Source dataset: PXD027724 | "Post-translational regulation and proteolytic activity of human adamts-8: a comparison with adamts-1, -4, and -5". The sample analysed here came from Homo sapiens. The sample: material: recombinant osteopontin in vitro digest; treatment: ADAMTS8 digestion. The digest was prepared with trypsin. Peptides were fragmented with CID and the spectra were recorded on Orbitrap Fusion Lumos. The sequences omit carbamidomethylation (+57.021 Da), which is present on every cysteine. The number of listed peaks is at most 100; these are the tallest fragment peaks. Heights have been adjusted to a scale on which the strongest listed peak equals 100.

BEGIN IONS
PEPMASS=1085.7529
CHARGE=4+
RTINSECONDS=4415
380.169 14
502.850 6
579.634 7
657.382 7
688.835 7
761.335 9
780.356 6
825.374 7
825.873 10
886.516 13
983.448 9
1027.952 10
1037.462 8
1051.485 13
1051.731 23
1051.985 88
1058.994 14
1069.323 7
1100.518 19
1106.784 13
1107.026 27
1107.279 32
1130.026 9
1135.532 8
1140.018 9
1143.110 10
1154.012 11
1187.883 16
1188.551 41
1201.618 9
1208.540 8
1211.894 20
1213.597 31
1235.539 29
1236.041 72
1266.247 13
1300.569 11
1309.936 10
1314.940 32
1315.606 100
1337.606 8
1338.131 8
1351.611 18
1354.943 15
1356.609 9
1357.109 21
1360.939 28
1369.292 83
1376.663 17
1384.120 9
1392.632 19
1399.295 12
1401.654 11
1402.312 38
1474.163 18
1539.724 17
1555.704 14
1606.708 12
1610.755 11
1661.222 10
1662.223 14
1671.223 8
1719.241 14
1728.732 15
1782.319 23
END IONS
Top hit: HPYFYAPELLYYANKYN[Ammonia-loss]GVFQECCQAEDKGACLLPK
Confidence: speculative
Other possibilities: HPYFYAPELLYYANKYNGVFQ[Ammonia-loss]ECCQAEDKGACLLPK - speculative
Neutral mass: 4338.982 Da
Ions assigned (top candidate): {"b3-H2O": 380.169, "b11-H2O 2+": 688.835, "b6-H2O": 761.335, "y14 2+": 825.374, "y14 2+ iso1": 825.873, "y8": 886.516, "y35 4+": 1051.485, "y35 4+ iso1": 1051.731, "y35 4+ iso2": 1051.985, "b9-H2O": 1100.518, "b19-NH3 2+": 1135.532, "y20 2+": 1154.012, "y30 3+": 1187.883, "y11": 1201.618, "b10-H2O": 1213.597, "y21 2+": 1235.539, "y21 2+ iso1": 1236.041, "y33 3+": 1314.940, "b22-NH3 2+": 1337.606, "y23 2+": 1356.609, "y23 2+ iso1": 1357.109, "y34 3+": 1369.292, "b11-H2O": 1376.663, "y35 3+": 1401.654, "b12-H2O": 1539.724, "b13-H2O": 1610.755, "b27-H2O 2+": 1661.222, "b28-NH3 2+": 1719.241}